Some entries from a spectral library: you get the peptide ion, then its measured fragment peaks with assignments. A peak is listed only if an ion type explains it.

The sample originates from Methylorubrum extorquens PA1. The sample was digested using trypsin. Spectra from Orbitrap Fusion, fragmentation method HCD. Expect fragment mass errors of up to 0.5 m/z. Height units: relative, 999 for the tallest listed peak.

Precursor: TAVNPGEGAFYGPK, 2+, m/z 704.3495
mass:145.2 | relInt:261 | ion:a2+; mass:173.0 | relInt:705 | ion:b2+; mass:227.1 | relInt:190 | ion:y2-NH3+; mass:272.1 | relInt:478 | ion:b3+; mass:284.2 | relInt:106 | ion:y3-NH3+;
mass:301.3 | relInt:175 | ion:y3+; mass:358.3 | relInt:34 | ion:a4+; mass:368.4 | relInt:50 | ion:b4-H2O+; mass:369.2 | relInt:87 | ion:b4-NH3+; mass:386.1 | relInt:236 | ion:b4+;
mass:464.4 | relInt:96 | ion:y4+; mass:466.3 | relInt:70 | ion:b5-NH3+; mass:483.4 | relInt:35 | ion:b5+; mass:511.8 | relInt:999 | ion:y10++; mass:512.4 | relInt:195 | ion:a6+;
mass:560.1 | relInt:163 | ion:y11-H2O++; mass:569.0 | relInt:232 | ion:y11++; mass:611.4 | relInt:95 | ion:y5+; mass:682.6 | relInt:119 | ion:y6+; mass:739.5 | relInt:343 | ion:y7+;
mass:740.5 | relInt:78 | ion:y7+ 13C; mass:868.6 | relInt:121 | ion:y8+; mass:925.7 | relInt:275 | ion:y9+; mass:1004.7 | relInt:36 | ion:y10-H2O+; mass:1022.6 | relInt:907 | ion:y10+;
mass:1023.6 | relInt:175 | ion:y10+ 13C; mass:1136.7 | relInt:167 | ion:y11+; mass:1147.6 | relInt:70 | ion:b12-NH3+
ID confidence: 0.99

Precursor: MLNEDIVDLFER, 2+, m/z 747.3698
mass:120.2 | relInt:165 | ion:Imm-F; mass:175.1 | relInt:403 | ion:y1+; mass:217.1 | relInt:999 | ion:a2+; mass:245.2 | relInt:518 | ion:b2+; mass:359.1 | relInt:801 | ion:b3+;
mass:488.3 | relInt:185 | ion:b4+; mass:504.1 | relInt:192 | ion:y8++; mass:564.5 | relInt:563 | ion:y4+; mass:603.1 | relInt:338 | ion:b5+; mass:625.5 | relInt:153 | ion:y10++;
mass:679.5 | relInt:495 | ion:y5+; mass:778.6 | relInt:758 | ion:y6+; mass:891.6 | relInt:318 | ion:y7+; mass:1135.8 | relInt:278 | ion:y9+; mass:1249.9 | relInt:251 | ion:y10+
ID confidence: 0.99

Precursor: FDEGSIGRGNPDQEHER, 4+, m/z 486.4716
mass:120.1 | relInt:999 | ion:Imm-F; mass:175.2 | relInt:113 | ion:y1+; mass:235.2 | relInt:196 | ion:a2+; mass:245.1 | relInt:99 | ion:b2-H2O+; mass:263.1 | relInt:160 | ion:b2+;
mass:304.3 | relInt:106 | ion:y2+; mass:441.3 | relInt:241 | ion:y3+; mass:442.4 | relInt:62 | ion:y3+ 13C; mass:456.0 | relInt:205 | ion:y7++; mass:570.5 | relInt:72 | ion:y4+;
mass:648.0 | relInt:232 | ion:y11++; mass:698.4 | relInt:121 | ion:y5+; mass:704.5 | relInt:162 | ion:y12++; mass:748.3 | relInt:180 | ion:y13++; mass:776.8 | relInt:592 | ion:y14++
ID confidence: 0.99

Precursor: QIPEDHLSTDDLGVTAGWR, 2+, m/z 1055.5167
mass:242.3 | relInt:55 | ion:b2+; mass:489.3 | relInt:79 | ion:y4+; mass:590.4 | relInt:37 | ion:y5+; mass:703.5 | relInt:52 | ion:b6-NH3+; mass:746.5 | relInt:45 | ion:y7+;
mass:816.5 | relInt:51 | ion:b7-NH3+; mass:859.7 | relInt:108 | ion:y8+; mass:935.3 | relInt:999 | ion:y17++; mass:1190.8 | relInt:76 | ion:y11+; mass:1277.8 | relInt:119 | ion:y12+
ID confidence: 0.99

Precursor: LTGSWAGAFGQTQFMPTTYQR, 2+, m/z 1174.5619
mass:159.1 | relInt:114 | ion:Imm-W; mass:175.1 | relInt:186 | ion:y1+; mass:303.2 | relInt:247 | ion:y2+; mass:331.3 | relInt:254 | ion:a4+; mass:466.4 | relInt:318 | ion:y3+;
mass:517.4 | relInt:119 | ion:a5+; mass:527.4 | relInt:112 | ion:b5-H2O+; mass:567.5 | relInt:370 | ion:y4+; mass:568.6 | relInt:172 | ion:y4+ 13C; mass:598.4 | relInt:298 | ion:b6-H2O+;
mass:616.3 | relInt:185 | ion:b6+; mass:668.5 | relInt:107 | ion:y5+; mass:726.5 | relInt:255 | ion:b8-H2O+; mass:765.6 | relInt:999 | ion:y6+; mass:766.6 | relInt:237 | ion:y6+ 13C;
mass:873.6 | relInt:110 | ion:b9-H2O+; mass:891.5 | relInt:137 | ion:b9+; mass:896.6 | relInt:460 | ion:y7+; mass:1171.6 | relInt:185 | ion:y9+; mass:1272.7 | relInt:106 | ion:y10+;
mass:1457.8 | relInt:348 | ion:y12+; mass:1676.1 | relInt:107 | ion:y14+; mass:1733.1 | relInt:195 | ion:y15+
ID confidence: 0.99

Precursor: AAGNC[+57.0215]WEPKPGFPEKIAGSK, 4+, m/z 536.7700
mass:115.1 | relInt:325 | ion:a2+; mass:120.1 | relInt:51 | ion:Imm-F; mass:129.1 | relInt:255 | ion:y1-H2O+; mass:143.0 | relInt:240 | ion:b2+; mass:159.0 | relInt:106 | ion:Imm-W;
mass:362.2 | relInt:77 | ion:y4+; mass:415.4 | relInt:257 | ion:y8++; mass:566.1 | relInt:649 | ion:y11++; mass:575.7 | relInt:115 | ion:b11-H2O++; mass:603.5 | relInt:104 | ion:y6+;
mass:611.2 | relInt:603 | ion:y16+++; mass:629.9 | relInt:127 | ion:y12++; mass:668.2 | relInt:999 | ion:y18+++; mass:678.6 | relInt:496 | ion:y13++; mass:692.0 | relInt:110 | ion:y19+++;
mass:734.1 | relInt:251 | ion:y14-H2O++; mass:743.1 | relInt:115 | ion:y14++; mass:836.3 | relInt:591 | ion:y15++; mass:916.4 | relInt:184 | ion:y16++; mass:1130.8 | relInt:97 | ion:y11+
ID confidence: 0.99